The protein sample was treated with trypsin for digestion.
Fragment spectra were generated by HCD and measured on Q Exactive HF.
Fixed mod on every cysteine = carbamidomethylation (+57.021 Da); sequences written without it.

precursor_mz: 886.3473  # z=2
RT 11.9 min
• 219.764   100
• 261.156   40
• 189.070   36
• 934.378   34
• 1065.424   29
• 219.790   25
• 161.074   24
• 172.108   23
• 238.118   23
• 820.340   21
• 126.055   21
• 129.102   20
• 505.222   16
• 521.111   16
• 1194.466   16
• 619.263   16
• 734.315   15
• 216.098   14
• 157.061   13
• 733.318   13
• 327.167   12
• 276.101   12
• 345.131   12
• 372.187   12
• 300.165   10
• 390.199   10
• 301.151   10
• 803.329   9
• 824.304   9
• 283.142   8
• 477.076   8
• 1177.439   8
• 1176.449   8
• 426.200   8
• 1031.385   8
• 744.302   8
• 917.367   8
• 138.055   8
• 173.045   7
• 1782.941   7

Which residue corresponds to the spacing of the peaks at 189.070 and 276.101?
The gap is 87.031, which matches serine (S), residue mass 87.032.

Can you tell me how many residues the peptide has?
16 residues.

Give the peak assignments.
261.156 [y2]; 390.199 [y3]; 505.222 [y4]; 619.263 [y5]; 733.318 [y6]; 820.340 [y7]; 934.378 [y8]; 1065.424 [y9]; 1194.466 [y10]; 189.070 [b2]; 276.101 [b3]; 129.102 [y1-18]; 372.187 [y3-18]; 803.329 [y7-17]; 917.367 [y8-17]; 1176.449 [y10-18]; 1177.439 [y10-17]; 161.074 [a2]; 216.098 [internal SQ]

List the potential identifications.
GMSSSQEMNSNNDENK
Match probability: 0.99
Not ruled out: none

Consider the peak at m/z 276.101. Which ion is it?
m/z 276.101 = b3; the first 3 residues (GMS), charge 1+.